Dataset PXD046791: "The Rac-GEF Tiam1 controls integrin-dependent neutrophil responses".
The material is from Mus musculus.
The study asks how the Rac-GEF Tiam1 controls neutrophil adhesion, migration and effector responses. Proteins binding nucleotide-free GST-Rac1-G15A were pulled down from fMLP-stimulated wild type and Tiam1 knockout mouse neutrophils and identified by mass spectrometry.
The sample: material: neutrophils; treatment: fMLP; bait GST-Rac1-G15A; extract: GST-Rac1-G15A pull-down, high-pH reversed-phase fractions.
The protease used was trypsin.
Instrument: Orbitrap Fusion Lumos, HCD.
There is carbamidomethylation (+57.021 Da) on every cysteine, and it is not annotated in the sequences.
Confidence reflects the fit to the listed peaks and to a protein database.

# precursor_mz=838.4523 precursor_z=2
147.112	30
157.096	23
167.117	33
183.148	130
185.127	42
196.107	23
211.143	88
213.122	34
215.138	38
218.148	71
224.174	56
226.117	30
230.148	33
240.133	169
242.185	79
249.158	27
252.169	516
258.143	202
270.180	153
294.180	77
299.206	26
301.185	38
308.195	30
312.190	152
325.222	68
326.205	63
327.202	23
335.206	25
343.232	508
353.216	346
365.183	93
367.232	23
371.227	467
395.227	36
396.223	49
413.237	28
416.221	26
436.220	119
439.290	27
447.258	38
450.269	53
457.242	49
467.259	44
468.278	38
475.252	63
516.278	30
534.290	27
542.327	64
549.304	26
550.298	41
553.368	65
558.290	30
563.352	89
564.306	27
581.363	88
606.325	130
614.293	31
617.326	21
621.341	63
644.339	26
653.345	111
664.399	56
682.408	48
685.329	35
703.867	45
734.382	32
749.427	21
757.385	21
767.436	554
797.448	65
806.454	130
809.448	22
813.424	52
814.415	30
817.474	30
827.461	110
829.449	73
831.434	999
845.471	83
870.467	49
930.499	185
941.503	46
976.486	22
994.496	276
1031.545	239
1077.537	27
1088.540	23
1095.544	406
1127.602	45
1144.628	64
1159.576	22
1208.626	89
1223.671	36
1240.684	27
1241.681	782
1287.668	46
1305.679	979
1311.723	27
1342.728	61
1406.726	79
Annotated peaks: 147.112 = y1; 218.148 = y2; 365.183 = y3; 436.220 = y4; 549.304 = y5; 606.325 = y6; 734.382 = y7; 831.434 = y8; 416.221 = y8(2+); 994.496 = y9; 1095.544 = y10; 1208.626 = y11; 1305.679 = y12; 653.345 = y12(2+); 1406.726 = y13; 703.867 = y13(2+); 157.096 = b1; 270.180 = b2; 371.227 = b3; 468.278 = b4; 581.363 = b5; 682.408 = b6; 845.471 = b7; 1127.602 = b10; 564.306 = b10(2+); 1240.684 = b11; 1311.723 = b12; 301.185 = y3-CH4SO; 542.327 = y6-CH4SO; 767.436 = y8-CH4SO; 814.415 = y8-NH3; 930.499 = y9-CH4SO; 1031.545 = y10-CH4SO; 1077.537 = y10-H2O; 1144.628 = y11-CH4SO; 1241.681 = y12-CH4SO; 1287.668 = y12-H2O; 621.341 = y12-CH4SO(2+); 644.339 = y12-H2O(2+); 1342.728 = y13-CH4SO; 252.169 = b2-H2O; 353.216 = b3-H2O; 450.269 = b4-H2O; 563.352 = b5-H2O; 664.399 = b6-H2O; 827.461 = b7-H2O; 1223.671 = b11-NH3; 242.185 = a2; 343.232 = a3; 553.368 = a5; 817.474 = a7; 806.454 = parent-CH4SO(2+); 829.449 = parent-H2O(2+); 183.148 = PI-CO internal; 185.127 = LA internal; 211.143 = PI internal; 215.138 = LT internal; 226.117 = PQ internal; 294.180 = LTP-H2O internal; 312.190 = LTP internal; 396.223 = PQGL internal; 413.237 = TPIT internal; 467.259 = PQGLA internal; 475.252 = PITY internal; 614.293 = PQGLAM[Oxidation] internal
Shortlist:
  [Formyl]-KLTPITYPQGLAM[Oxidation]AK	0.45
  K[Formyl]LTPITYPQGLAM[Oxidation]AK	0.40
Precursor neutral mass: 1674.890 Da